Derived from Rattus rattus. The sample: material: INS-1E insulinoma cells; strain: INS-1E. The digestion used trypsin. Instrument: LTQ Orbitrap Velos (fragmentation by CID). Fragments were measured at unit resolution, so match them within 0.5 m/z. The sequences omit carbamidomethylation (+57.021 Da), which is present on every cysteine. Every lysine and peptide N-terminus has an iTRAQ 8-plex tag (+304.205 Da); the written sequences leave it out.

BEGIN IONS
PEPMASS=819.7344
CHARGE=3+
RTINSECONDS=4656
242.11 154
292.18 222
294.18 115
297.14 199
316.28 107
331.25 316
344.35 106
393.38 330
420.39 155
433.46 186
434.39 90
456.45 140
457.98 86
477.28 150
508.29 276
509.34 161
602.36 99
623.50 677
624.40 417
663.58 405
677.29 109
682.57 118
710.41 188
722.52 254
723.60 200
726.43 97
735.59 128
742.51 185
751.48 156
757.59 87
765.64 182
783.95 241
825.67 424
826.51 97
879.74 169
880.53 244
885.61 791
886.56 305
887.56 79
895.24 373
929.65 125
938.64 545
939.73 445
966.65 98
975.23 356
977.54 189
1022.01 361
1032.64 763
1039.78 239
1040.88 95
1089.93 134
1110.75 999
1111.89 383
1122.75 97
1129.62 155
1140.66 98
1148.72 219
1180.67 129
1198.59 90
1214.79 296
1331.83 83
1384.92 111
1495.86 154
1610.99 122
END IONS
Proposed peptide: EYLDLTASNNFYVDDFAR - 99%
Mods: only the fixed ones; Share of listed intensity explained: 44%; Order taken from the database: E1-D4, S8-N10, F16-R18
Fragment assignments:
393.38 y3
508.29 y4
623.50 y5
722.52 y6
885.61 y7
1032.64 y8
825.67 b4
938.64 b5
1039.78 b6
1110.75 b7
1129.62 y9-NH3
751.48 y13-H2O(2+)
966.65 b14-H2O(2+)
682.57 a3
826.51 b4 isotope
886.56 y7 isotope
1040.88 b6 isotope
1111.89 b7 isotope